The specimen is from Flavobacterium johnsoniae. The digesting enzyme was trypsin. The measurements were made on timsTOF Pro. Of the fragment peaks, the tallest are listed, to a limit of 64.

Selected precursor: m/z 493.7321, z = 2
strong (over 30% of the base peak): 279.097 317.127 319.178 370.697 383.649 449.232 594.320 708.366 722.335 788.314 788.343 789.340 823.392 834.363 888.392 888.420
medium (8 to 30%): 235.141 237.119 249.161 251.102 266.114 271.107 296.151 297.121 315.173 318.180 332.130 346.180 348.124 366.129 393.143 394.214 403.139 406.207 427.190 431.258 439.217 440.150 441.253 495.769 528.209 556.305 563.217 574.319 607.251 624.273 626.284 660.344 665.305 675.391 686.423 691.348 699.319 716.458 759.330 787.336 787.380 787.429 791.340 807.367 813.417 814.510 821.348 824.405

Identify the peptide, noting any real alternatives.
YDNYINGK (99%)

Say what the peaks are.
a2	251.102
b2	279.097
y3	318.180
y6-NH3++	346.180
b3	393.143
y4	431.258
y5	594.320
y6-NH3	691.348
y6	708.366
y7	823.392